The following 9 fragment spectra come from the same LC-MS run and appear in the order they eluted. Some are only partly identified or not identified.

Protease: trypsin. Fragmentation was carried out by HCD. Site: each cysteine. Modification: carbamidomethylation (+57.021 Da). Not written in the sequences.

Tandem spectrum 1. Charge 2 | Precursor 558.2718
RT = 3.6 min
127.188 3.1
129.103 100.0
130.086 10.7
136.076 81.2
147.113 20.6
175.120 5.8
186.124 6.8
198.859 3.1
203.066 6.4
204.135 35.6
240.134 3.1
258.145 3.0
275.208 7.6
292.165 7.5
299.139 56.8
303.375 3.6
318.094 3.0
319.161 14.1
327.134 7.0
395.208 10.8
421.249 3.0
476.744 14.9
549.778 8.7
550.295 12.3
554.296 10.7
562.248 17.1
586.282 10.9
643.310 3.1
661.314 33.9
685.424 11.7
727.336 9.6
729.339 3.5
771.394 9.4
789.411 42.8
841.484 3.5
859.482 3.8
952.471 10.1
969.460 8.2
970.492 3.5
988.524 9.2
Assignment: YYKVNEN[+0.9840]GK (prob. 0.99)
Interpreted peaks:
ion	m/z
y(1)-H2O+	129.103
immonium Y	136.076
a(2)+	299.139
y(7)+	789.411
y(2)+	204.135
y(6)+	661.314
y(1)+	147.113
y(5)+	562.248
y(8)++	476.744
y(3)+	319.161
y(7)++	395.208
b(4)+	554.296
y(1)-NH3+	130.086
y(8)+	952.471
y(7)-H2O+	771.394
internal YK	292.165
b(2)+	327.134
y(2)-H2O+	186.124
y(6)-H2O+	643.310

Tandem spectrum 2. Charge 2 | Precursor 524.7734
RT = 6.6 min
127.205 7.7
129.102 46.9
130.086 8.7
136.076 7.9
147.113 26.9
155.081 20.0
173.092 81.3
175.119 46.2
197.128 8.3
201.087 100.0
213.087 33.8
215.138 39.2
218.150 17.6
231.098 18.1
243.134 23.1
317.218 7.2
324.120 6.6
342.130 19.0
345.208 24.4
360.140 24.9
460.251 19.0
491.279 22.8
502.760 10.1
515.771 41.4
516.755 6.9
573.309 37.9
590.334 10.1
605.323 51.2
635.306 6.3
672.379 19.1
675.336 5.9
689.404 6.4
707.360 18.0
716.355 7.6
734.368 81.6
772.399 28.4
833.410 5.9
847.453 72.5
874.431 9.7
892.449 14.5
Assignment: AEIENSSVAK selected as M+1 (prob. 0.99)
Interpreted peaks:
ion	m/z
b(2)+	201.087
y(7)+	734.368
a(2)+	173.092
y(8)+	847.453
y(6)+	605.323
y(1)-H2O+	129.102
internal EI-CO	215.138
y(1)+	147.113
internal EI	243.134
y(5)+	491.279
y(2)+	218.150
y(1)-NH3+	130.086
y(7)-H2O+	716.355
y(3)+	317.218

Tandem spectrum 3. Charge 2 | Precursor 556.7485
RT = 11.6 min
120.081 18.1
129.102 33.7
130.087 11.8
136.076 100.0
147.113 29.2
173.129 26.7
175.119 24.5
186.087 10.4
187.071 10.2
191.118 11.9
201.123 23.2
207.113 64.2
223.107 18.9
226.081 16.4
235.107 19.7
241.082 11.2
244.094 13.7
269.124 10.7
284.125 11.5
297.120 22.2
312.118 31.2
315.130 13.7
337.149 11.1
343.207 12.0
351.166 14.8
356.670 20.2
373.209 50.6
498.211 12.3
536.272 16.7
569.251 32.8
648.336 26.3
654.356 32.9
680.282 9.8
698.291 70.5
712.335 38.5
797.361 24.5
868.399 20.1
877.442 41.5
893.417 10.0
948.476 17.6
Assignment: EEAAPSSFM[+15.9949]K (prob. 0.60)
Interpreted peaks:
ion	m/z
y(6)+	712.335
y(1)-H2O+	129.102
b(3)-H2O+	312.118
y(1)+	147.113
y(6)-CH4SO+	648.336
y(6)++	356.670
immonium F	120.081
b(5)+	498.211
y(1)-NH3+	130.087
b(2)-H2O+	241.082

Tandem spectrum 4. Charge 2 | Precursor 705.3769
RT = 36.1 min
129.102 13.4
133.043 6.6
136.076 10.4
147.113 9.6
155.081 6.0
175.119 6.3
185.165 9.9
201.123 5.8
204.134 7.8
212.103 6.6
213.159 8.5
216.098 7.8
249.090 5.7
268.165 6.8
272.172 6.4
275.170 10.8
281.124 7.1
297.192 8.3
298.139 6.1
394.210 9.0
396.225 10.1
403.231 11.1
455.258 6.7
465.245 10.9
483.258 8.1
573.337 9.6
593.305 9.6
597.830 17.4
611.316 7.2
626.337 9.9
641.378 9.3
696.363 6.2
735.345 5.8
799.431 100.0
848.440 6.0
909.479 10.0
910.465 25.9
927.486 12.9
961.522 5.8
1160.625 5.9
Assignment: ASGPGLQPEGIQAGK (prob. 0.99)
Interpreted peaks:
ion	m/z
y(8)+	799.431
y(9)-NH3+	910.465
y(12)++	597.830
y(1)-H2O+	129.102
y(9)+	927.486
y(4)+	403.231
b(6)-H2O+	465.245
y(3)+	275.170
internal PGLQ	396.225
y(9)-H2O+	909.479
y(13)++	626.337
y(6)+	573.337
y(1)+	147.113
b(7)-H2O+	593.305
b(6)+	483.258
b(3)+	216.098
y(2)+	204.134
b(7)+	611.316
internal PGL	268.165
a(6)+	455.258
internal GPG	212.103
prec-H2O++	696.363
internal GP	155.081

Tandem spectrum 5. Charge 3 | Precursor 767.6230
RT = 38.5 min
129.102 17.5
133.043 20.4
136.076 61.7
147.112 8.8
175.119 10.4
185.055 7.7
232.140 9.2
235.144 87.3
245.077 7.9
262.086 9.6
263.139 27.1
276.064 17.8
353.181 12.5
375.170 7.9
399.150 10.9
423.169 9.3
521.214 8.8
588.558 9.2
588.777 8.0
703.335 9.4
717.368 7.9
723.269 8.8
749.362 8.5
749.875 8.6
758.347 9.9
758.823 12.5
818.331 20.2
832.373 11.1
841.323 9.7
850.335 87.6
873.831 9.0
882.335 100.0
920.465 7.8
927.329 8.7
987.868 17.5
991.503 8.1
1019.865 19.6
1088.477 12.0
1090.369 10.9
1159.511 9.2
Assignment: YVCDPGEDKMYGMPDCEGR with a sodium ion in place of a proton (+21.982 Da) (unlocalised) (prob. 0.40)
Interpreted peaks:
ion	m/z
y(15)++	882.335
a(2)+	235.144
immonium Y	136.076
b(2)+	263.139
immonium C(cam)	133.043
y(17)++	1019.865
internal CD	276.064
internal DPGE	399.150
y(1)+	175.119
b(3)+	423.169
y(2)+	232.140
y(15)-NH3++	873.831
y(4)+	521.214
internal DKM	375.170
internal ED	245.077

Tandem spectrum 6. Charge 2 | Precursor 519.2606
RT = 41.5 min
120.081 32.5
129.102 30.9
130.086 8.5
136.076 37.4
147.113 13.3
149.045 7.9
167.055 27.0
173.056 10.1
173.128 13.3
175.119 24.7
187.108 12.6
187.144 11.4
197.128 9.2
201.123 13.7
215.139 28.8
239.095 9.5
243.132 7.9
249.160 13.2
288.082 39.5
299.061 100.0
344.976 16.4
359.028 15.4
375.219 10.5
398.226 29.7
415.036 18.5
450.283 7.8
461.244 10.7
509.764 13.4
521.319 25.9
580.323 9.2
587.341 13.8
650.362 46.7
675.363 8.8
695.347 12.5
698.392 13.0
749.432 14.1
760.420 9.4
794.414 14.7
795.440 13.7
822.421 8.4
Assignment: DGDVEAFKR selected as M+1 (prob. 0.99)
Interpreted peaks:
ion	m/z
y(5)+	650.362
b(3)+	288.082
immonium F	120.081
y(4)+	521.319
y(1)+	175.119
y(6)+	749.432
y(8)++	461.244
y(6)++	375.219
b(2)+	173.056
y(3)+	450.283

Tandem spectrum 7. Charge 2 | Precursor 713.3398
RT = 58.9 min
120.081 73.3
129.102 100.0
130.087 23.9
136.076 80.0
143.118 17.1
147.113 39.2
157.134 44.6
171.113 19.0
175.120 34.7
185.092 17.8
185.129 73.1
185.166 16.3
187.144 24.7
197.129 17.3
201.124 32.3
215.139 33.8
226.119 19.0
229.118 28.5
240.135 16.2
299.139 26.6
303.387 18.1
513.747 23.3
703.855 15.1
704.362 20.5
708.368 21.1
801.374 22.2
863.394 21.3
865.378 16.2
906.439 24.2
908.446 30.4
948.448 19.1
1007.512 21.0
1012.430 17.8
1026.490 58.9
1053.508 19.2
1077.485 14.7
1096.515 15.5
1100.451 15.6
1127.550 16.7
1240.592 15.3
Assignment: LAVEFADEM[+15.9949]LDR selected as M+1 (prob. 0.55)
Interpreted peaks:
ion	m/z
immonium F	120.081
b(2)+	185.129
a(2)+	157.134
y(1)+	175.120
y(7)-CH4SO+	801.374
y(8)-CH4SO+	948.448
y(8)+	1012.430
y(7)+	865.378
y(9)-CH4SO+	1077.485

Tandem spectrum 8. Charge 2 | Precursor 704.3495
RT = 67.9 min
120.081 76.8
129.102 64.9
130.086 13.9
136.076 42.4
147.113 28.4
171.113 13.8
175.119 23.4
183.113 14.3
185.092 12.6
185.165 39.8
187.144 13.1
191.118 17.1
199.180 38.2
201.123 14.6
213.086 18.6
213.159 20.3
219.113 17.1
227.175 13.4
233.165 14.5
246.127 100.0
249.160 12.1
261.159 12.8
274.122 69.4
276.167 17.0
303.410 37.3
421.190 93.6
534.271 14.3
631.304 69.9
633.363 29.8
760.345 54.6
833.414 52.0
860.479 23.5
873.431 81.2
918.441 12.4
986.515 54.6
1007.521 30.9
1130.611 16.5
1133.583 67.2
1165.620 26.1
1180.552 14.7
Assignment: CLFLIEPEETR selected as M+1 (prob. 0.90)
Interpreted peaks:
ion	m/z
a(2)+	246.127
b(3)+	421.190
y(7)+	873.431
immonium F	120.081
y(5)+	631.304
b(2)+	274.122
y(9)+	1133.583
y(6)+	760.345
y(8)+	986.515
internal LI-CO	199.180
y(1)+	175.119
y(2)+	276.167
internal LF-CO	233.165
b(4)+	534.271
internal LI	227.175
internal LF	261.159

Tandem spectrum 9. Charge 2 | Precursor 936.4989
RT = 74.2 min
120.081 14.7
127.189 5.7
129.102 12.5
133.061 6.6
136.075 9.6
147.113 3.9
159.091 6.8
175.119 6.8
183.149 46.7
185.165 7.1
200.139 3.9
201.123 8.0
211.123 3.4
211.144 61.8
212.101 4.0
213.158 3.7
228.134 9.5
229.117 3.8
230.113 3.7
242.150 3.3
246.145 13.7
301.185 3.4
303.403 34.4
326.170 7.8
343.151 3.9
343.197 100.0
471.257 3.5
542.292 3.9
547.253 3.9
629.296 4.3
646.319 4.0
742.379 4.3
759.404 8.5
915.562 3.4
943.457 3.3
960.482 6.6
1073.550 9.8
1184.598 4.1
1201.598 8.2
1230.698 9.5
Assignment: VLDFGNISNLQVTQPLN (prob. 0.99)
Interpreted peaks:
ion	m/z
y(3)+	343.197
internal PL	211.144
internal PL-CO	183.149
immonium F	120.081
y(2)+	246.145
b(10)+	1073.550
y(2)-H2O+	228.134
b(7)+	759.404
internal IS	201.123
y(3)-NH3+	326.170
a(2)+	185.165
b(9)+	960.482
y(1)+	133.061
b(7)-NH3+	742.379
b(6)-NH3+	629.296
b(11)-NH3+	1184.598
b(6)+	646.319
internal TQ-H2O	212.101
y(2)-NH3+	229.117
internal TQ	230.113
b(2)+	213.158
y(4)+	471.257
b(9)-NH3+	943.457
internal LQ	242.150